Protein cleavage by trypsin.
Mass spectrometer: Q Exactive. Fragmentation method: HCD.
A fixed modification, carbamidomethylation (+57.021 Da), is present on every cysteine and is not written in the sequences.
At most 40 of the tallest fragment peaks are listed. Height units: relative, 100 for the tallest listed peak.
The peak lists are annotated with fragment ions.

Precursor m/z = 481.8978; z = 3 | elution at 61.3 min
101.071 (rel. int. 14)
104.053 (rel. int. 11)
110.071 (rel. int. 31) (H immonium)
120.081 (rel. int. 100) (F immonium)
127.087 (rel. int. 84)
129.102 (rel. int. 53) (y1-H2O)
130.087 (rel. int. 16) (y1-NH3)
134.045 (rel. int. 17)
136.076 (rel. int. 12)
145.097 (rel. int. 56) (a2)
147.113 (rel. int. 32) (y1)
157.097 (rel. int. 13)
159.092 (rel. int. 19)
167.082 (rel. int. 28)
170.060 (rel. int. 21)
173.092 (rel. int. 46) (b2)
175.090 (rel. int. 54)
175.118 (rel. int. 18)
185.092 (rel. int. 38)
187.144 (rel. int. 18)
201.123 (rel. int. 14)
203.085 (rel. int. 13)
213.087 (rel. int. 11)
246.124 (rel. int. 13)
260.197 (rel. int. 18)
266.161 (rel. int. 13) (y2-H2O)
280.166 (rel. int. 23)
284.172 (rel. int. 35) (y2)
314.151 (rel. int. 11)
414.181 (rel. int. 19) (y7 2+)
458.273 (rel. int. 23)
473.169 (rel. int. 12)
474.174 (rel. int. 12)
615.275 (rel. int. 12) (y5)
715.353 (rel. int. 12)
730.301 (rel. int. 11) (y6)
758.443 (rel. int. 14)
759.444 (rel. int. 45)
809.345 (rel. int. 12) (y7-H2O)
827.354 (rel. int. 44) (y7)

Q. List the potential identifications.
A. TAFPSLPDTDDHK, 0.99

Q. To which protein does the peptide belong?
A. Acyl-coenzyme A diphosphatase NUDT19 (NUDT19, A8MXV4, Homo sapiens), residues 99 to 111.

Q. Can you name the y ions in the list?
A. y1, y2, y5, y6 and y7.

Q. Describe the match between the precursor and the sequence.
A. The mass error is +2.6 ppm, as the calculated m/z is 481.8965.